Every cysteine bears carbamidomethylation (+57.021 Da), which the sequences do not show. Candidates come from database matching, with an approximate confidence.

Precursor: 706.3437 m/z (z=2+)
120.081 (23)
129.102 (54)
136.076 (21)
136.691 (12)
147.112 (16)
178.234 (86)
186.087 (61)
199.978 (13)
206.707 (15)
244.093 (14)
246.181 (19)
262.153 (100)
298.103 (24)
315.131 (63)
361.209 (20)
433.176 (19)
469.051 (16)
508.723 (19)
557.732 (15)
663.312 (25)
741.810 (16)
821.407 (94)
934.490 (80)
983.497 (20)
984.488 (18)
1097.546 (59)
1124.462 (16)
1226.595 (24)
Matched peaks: y1 +K (147.112), y2 +V (246.181), y3 +D (361.209), y7 (821.407), y8 +L (934.490), y9 +Y (1097.546), y10 +E (1226.595), b2 +AN (186.087), b3 +E (315.131), y1-H2O (129.102), b3-NH3 (298.103), internal NE (244.093), Imm-Y (136.076)
Leading candidate: ANEYLTEMVDVK 0.99
Monoisotopic mass: 1410.6701 Da
Error: +2.0 ppm
Matched intensity: 57%
Cleavages seen: 7 of 11
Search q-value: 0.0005
Taxon: Trichoplusia ni
Precursor neutral mass: 1410.673 Da
Residues whose order the peaks leave open: A1-N2, T6-V9

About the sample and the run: Organisms in this study: Spodoptera frugiperda and Trichoplusia ni. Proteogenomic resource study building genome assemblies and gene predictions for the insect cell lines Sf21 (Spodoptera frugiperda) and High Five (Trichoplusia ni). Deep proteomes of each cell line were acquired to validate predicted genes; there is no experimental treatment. The sample: strain: High Five; material: cells; extract: tryptic peptides, high pH reversed-phase prefractionated; method: MaxQuant Andromeda peak list, HCD FTMS. The proteins had been digested by trypsin. Note that fragments of known charge are reported as if singly charged.